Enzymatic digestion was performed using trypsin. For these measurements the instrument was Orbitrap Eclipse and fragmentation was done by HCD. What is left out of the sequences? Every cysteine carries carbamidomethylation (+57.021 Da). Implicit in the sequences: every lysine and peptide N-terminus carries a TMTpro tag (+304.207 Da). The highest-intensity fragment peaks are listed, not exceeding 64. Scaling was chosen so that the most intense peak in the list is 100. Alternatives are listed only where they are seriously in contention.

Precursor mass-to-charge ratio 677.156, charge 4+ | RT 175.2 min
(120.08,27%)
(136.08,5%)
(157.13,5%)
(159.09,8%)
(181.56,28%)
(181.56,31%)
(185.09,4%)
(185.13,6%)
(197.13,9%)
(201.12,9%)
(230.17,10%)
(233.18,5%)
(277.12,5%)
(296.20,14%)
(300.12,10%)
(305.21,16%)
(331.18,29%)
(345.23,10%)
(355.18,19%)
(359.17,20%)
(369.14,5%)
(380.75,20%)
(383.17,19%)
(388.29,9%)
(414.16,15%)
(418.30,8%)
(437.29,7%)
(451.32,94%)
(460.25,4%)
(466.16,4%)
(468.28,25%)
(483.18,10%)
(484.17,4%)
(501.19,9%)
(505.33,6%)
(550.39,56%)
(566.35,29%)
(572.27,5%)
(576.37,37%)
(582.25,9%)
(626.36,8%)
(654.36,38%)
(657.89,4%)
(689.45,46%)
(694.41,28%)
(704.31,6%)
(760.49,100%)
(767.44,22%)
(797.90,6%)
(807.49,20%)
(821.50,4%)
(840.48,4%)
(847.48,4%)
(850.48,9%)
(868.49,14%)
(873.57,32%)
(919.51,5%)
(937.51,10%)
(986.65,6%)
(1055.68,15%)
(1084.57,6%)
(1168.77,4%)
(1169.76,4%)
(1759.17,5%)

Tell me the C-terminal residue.
Lysine [K].

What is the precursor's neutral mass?
2704.595 Da. Working: subtract the proton mass 1.00728 from the m/z, then multiply by 4.

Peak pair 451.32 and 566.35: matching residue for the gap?
The residue mass of aspartate (D) is 115.03, which matches the gap of 115.03.

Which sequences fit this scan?
LSALALLSLLPSDNSVIQDK - 0.99

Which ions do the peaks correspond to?
mz,ion
157.13,internal AL-CO
185.09,internal PS
185.13,internal AL
201.12,internal LS
300.12,internal PSD
305.21,intact tag
414.16,internal PSDN
418.30,b1
451.32,y1
501.19,internal PSDNS
505.33,b2
566.35,y2
576.37,b3
689.45,b4
694.41,y3
760.49,b5
807.49,y4
873.57,b6
986.65,b7
1055.68,b8-H2O
1168.77,b9-H2O

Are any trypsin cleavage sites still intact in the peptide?
No site was missed.

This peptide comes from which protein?
Importin-11 (IPO11, Q9UI26), residues 847 to 866.